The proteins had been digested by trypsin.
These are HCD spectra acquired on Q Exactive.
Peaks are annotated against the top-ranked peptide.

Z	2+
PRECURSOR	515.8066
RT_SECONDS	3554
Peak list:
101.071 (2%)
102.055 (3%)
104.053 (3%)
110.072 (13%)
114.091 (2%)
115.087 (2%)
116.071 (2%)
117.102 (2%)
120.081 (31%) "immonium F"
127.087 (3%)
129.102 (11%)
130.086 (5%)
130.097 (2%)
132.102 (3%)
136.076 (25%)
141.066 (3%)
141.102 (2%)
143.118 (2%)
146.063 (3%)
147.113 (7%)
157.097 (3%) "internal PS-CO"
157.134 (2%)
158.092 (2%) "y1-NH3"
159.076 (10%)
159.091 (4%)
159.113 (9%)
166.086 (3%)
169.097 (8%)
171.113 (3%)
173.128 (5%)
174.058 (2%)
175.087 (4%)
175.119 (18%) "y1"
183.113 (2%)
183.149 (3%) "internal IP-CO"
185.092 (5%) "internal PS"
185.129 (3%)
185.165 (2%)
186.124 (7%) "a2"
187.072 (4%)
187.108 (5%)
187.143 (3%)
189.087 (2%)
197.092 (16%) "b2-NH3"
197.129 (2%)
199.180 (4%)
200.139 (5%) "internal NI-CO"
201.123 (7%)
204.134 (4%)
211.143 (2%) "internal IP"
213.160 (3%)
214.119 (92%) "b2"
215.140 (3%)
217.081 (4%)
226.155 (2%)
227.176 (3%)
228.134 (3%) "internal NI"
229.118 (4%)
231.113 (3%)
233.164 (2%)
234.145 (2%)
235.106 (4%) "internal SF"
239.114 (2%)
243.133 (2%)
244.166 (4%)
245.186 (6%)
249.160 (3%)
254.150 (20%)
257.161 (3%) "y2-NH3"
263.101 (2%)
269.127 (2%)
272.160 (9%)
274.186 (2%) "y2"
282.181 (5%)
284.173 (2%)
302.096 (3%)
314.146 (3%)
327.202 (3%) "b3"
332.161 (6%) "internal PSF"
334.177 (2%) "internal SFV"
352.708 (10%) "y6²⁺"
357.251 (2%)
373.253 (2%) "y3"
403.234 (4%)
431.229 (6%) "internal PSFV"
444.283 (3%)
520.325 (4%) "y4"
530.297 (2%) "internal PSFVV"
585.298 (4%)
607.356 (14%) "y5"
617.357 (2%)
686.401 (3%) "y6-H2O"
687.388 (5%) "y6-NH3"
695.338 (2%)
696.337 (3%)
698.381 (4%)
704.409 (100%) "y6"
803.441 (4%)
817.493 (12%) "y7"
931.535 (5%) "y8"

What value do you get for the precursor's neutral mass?
Taking the proton mass 1.00728 off the m/z and then multiplying by 2 gives 1029.599 Da.

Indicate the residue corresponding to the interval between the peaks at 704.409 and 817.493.
The spacing of 113.084 matches leucine or isoleucine (L/I), whose residue mass is 113.084.

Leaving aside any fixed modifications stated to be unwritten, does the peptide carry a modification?
None to report.

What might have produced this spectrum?
VNIPSFVVR
Conf.: 0.99
Next best: n/a

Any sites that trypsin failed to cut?
Missed cleavages: none.

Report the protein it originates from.
Small ribosomal subunit protein uS4 (RpS9, P55935), residues 143 to 151.

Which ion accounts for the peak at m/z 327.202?
Assignment for m/z 327.202: b3, i.e. the first 3 residues (VNI), charge 1+.

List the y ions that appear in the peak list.
y1, y2, y3, y4, y5, y6, y7 and y8.